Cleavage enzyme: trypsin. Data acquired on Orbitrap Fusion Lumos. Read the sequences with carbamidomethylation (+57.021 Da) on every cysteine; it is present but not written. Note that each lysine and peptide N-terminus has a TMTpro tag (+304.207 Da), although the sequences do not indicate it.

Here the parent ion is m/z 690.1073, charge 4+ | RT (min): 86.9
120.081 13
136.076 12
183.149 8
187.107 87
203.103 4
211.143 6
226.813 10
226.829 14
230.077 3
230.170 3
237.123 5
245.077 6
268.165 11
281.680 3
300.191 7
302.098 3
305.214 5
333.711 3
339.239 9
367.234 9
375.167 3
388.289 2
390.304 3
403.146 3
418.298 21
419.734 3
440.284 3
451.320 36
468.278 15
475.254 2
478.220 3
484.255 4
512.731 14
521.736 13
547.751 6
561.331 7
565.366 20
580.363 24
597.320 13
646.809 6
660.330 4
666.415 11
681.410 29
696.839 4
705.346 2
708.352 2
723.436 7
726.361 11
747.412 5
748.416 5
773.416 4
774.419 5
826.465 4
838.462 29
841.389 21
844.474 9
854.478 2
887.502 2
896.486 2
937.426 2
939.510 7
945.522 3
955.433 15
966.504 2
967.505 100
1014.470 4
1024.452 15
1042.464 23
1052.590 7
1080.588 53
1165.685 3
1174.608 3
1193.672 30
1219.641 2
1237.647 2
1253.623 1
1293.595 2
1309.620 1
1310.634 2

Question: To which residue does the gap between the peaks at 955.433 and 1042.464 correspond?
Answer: The observed gap, 87.031, agrees with the residue mass of serine (S), 87.032.

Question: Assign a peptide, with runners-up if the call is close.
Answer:
1) YEEDNSPLGVIGSFTYTEK: 99%

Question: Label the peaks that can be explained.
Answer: 451.320 y1; 580.363 y2; 681.410 y3; 844.474 y4; 945.522 y5; 468.278 b1; 597.320 b2; 726.361 b3; 841.389 b4; 955.433 b5; 1042.464 b6; 1309.620 b9; 281.680 y2-H2O++; 826.465 y4-H2O; 708.352 b3-H2O; 937.426 b5-H2O; 1024.452 b6-H2O; 440.284 a1; 1014.470 a6; 268.165 int. PLG; 367.234 int. PLGV; 120.081 F immonium; 136.076 Y immonium; 305.214 cleaved tag
Further peaks fit a co-eluting peptide: AGQWFGETLIADDALR (3+, m/z 689.70): 561.331 b3; 660.330 y6; 747.412 b4; 773.416 y7